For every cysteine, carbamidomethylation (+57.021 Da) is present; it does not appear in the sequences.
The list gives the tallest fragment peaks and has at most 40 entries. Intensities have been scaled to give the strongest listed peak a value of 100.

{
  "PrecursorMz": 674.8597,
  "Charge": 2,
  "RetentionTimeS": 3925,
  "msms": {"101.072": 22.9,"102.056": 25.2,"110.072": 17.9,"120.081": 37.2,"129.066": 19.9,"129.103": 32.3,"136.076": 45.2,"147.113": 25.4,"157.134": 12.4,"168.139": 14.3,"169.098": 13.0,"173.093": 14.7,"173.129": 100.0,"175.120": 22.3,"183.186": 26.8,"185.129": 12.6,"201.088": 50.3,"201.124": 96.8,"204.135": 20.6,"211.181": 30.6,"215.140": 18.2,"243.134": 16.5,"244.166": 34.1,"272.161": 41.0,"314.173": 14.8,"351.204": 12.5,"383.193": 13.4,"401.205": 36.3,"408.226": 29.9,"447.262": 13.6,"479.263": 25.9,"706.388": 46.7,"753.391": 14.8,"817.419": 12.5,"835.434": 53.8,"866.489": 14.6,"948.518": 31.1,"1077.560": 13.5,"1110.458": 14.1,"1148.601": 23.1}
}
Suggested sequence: SLAEIEGGIAGFGK - 99%
Modifications: none | Elemental formula: C60H97N15O20 | Theoretical neutral mass: 1347.7034 Da | Precursor error: +1.0 ppm | Intensity explained: 80% | Bonds covered: 10 of 13 | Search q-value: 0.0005 | Measured neutral mass: 1347.705 Da | Termini: one end was not made by the enzyme
Fragment assignments:
y1 +K: 147.113
y2 +G: 204.135
y3 +F: 351.204
y4 +G: 408.226
y5 +A: 479.263
y8 +GGI: 706.388
y9 +E: 835.434
y10 +I: 948.518
y11 +E: 1077.560
y12 +A: 1148.601
b2 +SL: 201.124
b3 +A: 272.161
b4 +E: 401.205
y1-H2O: 129.103
y9-H2O: 817.419
b4-H2O: 383.193
a2: 173.129
a3: 244.166
AG-CO internal: 101.072
AG internal: 129.066
LA-CO internal: 157.134
AE-CO internal: 173.093
LA internal: 185.129
AE internal: 201.088
EI-CO internal: 215.140
EI internal: 243.134
LAE internal: 314.173
immonium E: 102.056
immonium F: 120.081

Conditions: Proteolysis was carried out with trypsin. The mass spectrometer used was Q Exactive, with HCD as the fragmentation method.